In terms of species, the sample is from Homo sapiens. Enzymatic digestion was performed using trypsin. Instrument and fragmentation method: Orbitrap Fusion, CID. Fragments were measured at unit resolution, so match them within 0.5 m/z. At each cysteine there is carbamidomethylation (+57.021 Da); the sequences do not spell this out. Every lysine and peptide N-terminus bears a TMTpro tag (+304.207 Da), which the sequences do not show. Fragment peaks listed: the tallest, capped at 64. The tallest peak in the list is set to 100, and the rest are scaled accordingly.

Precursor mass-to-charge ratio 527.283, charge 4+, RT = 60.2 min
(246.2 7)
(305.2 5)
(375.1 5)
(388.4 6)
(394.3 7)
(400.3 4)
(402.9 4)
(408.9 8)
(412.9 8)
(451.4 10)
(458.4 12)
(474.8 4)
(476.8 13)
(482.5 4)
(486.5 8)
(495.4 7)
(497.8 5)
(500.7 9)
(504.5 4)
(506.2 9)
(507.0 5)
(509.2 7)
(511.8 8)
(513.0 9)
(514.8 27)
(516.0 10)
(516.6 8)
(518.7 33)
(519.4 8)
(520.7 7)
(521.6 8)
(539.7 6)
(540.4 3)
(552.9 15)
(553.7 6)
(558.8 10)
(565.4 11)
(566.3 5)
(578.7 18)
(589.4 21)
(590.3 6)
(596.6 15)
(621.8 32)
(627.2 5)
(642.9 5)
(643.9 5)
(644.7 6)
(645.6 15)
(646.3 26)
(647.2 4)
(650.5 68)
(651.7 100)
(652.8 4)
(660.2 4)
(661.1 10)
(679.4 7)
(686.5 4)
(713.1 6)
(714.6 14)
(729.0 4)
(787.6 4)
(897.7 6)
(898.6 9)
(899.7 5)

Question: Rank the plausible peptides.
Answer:
  QGCHQYVIHNNK [very strong]

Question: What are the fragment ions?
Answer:
- 451.4: y(1)
- 458.4: b(5)++
- 476.8: b(9)+++
- 486.5: y(9)+++
- 514.8: y(6)++ or b(10)+++
- 552.9: b(11)+++
- 558.8: y(11)+++
- 565.4: y(2)
- 566.3: y(2) iso1
- 589.4: b(7)++
- 596.6: y(7)++
- 646.3: b(8)++
- 650.5: b(3)
- 679.4: y(3)
- 714.6: b(9)++
- 729.0: y(9)++
- 787.6: b(4)